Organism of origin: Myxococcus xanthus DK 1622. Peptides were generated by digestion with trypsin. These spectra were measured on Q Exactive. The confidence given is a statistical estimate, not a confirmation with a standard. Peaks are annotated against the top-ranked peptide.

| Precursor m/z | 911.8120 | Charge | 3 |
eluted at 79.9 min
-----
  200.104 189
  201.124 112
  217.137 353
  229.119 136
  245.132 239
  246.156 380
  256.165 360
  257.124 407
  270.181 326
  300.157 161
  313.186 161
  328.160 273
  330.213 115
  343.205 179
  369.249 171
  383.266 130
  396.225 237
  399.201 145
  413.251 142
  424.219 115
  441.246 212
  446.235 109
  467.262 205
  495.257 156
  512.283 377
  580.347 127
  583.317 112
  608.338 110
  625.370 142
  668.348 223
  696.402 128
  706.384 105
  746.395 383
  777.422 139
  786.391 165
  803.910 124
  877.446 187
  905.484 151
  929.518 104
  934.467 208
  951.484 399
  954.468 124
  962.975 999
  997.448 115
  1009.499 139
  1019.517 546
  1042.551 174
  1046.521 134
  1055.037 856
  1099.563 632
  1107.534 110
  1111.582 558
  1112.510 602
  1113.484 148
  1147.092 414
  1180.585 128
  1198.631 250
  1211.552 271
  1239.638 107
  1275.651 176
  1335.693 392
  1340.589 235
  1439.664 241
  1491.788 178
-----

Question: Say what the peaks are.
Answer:
| m/z | ion |
|---|---|
| 962.975 | y18^2 |
| 1055.037 | y20^2 |
| 1099.563 | y10 |
| 1111.582 | y21^2 |
| 1019.517 | y19^2 |
| 1147.092 | y22^2 |
| 257.124 | int AGQ |
| 1335.693 | y12 |
| 746.395 | y14^2 |
| 246.156 | y2 |
| 512.283 | b6 |
| 256.165 | b3 |
| 328.160 | int AGQA |
| 1198.631 | y11 |
| 668.348 | y12^2 |
| 441.246 | b5 |
| 934.467 | y17^2 |
| 200.104 | int QA |
| 877.446 | y16^2 |
| 1491.788 | y14 |
| 1042.551 | y9 |
| 369.249 | int ALAL |
| 313.186 | b4 |
| 495.257 | b6-NH3 |
| 905.484 | y8 |
| 413.251 | a5 |
| 625.370 | b7 |
| 777.422 | y7 |
| 1046.521 | y20-NH3^2 |
| 696.402 | b8 |
| 803.910 | y15^2 |
| 954.468 | y18-NH3^2 |
| 424.219 | b5-NH3 |
| 608.338 | b7-NH3 |
| 446.235 | y4 |
| 1239.638 | y24^2 |
| 706.384 | y6 |

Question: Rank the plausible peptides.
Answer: ALAGQALALGNFDGVHVGHQALFAEAR (firm)

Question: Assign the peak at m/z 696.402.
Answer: The ion b8 accounts for m/z 696.402: the first 8 residues (ALAGQALA), charge 1+.

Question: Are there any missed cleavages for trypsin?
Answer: The peptide contains none.